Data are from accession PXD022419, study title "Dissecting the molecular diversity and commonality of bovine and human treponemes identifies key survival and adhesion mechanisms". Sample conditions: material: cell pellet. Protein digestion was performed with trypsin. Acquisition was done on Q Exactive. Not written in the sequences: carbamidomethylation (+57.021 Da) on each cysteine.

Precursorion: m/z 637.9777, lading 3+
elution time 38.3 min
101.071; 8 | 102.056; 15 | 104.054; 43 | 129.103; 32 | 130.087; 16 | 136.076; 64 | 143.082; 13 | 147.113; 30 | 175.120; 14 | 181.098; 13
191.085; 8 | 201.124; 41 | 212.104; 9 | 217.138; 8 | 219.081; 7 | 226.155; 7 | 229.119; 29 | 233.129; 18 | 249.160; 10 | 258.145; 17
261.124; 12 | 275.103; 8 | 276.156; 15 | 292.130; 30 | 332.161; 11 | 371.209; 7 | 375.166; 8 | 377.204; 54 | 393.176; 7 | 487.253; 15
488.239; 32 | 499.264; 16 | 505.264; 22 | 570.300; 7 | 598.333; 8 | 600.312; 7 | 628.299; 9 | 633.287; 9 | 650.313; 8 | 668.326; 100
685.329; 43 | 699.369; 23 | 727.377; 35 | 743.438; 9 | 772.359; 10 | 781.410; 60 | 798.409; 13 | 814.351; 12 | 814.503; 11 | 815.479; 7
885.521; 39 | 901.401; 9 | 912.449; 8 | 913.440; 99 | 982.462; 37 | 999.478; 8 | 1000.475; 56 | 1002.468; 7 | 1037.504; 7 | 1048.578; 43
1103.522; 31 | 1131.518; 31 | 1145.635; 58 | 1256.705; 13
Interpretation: VEVRNEADSMIYQTEK
Certainty: 99%
Close rivals: nothing close
Formula: C80H130N22O30S
Calculated monoisotopic mass: 1910.9044 Da
Explained intensity: 69%
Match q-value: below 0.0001
Source protein: Chaperone protein DnaK (dnaK, A0AA87TFF2)
Position in protein: 526-541
Residues the ladder does not order: V1-E2, V3-N5
Labelled peaks: 668.326: y5; 913.440: b8; 136.076: Imm-Y; 781.410: y6; 1000.475: b9; 377.204: y3; 104.054: Imm-M; 201.124: a2; 982.462: b9-H2O; 727.377: b6; 129.103: y1-H2O; 488.239: y4-NH3; 1103.522: a10; 1131.518: b10; 147.113: y1; 292.130: int YQ; 229.119: b2; 505.264: y4; 258.145: y2-H2O; 130.087: y1-NH3; 499.264: int EVRN; 102.056: Imm-E; 276.156: y2; 487.253: y4-H2O; 798.409: b7; 101.071: Imm-Q; 375.166: int YQT-H2O; 650.313: y5-H2O; 999.478: y8; 191.085: int SM-CO; 912.449: y7; 598.333: b5; 393.176: int YQT; 219.081: int SM
Likely also present: KPYAAVNEILR (2+), giving 175.120: y1; 226.155: b2; 743.438: y6; 885.521: y8; 1048.578: y9; 1145.635: y10